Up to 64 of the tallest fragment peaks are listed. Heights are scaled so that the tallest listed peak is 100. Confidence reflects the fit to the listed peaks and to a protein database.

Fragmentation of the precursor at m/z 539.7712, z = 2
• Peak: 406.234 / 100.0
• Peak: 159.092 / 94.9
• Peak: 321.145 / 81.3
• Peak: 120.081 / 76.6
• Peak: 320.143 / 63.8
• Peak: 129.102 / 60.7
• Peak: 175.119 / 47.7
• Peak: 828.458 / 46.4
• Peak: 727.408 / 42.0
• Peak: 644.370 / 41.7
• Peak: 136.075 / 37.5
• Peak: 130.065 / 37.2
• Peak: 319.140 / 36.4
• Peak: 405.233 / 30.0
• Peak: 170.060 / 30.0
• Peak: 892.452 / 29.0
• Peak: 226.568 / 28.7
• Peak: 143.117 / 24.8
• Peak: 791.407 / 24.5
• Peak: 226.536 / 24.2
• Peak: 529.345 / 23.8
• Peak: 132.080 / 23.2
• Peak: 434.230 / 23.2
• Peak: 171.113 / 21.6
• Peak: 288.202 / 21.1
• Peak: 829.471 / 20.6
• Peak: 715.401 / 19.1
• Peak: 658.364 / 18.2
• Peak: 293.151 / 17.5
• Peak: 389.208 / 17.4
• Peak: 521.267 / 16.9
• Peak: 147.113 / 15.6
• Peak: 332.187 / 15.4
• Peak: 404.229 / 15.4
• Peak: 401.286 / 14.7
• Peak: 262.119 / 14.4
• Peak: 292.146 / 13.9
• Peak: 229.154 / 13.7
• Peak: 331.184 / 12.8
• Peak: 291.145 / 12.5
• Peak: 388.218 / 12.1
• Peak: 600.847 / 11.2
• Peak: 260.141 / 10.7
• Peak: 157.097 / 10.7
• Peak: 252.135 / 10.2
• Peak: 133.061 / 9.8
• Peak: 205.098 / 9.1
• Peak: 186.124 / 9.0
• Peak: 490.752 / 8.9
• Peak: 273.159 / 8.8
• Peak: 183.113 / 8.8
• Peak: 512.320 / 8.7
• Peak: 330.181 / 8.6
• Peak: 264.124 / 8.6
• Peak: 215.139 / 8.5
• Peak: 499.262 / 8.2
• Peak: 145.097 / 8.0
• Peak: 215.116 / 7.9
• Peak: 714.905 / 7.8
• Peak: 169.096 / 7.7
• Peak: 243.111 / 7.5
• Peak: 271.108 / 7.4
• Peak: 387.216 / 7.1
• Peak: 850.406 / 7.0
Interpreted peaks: 159.09 -> Imm-W, 175.12 -> y1+, 260.14 -> a2+, 288.20 -> y2+, 401.29 -> y3+, 512.32 -> y4-NH3+, 529.35 -> y4+, 644.37 -> y5+, 727.41 -> y6-CH4SO+, 791.41 -> y6+, 828.46 -> y7-CH4SO+, 892.45 -> y7+
Suggested sequence: WTM[Oxidation]DQILR
Estimated probability: 99%
Alternative assignments: none close
Theoretical neutral mass: 1077.5277 Da
Precursor mass error: +0.1 ppm
Share of listed intensity explained: 27%
Bonds covered: 7 of 7
Protein match: Aldo/keto reductase (CBS1_02535, A0ABX5QQV1)
Taxon: Fervidobacterium changbaicum
Precursor neutral mass: 1077.528 Da
Termini: one end was not made by the enzyme

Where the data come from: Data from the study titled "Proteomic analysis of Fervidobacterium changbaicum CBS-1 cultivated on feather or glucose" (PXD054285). The sample originates from Fervidobacterium changbaicum. Conditions of this sample: strain: CBS-1; genome: CP026721. The protease used was trypsin. The peptides were measured on Orbitrap Exploris 480.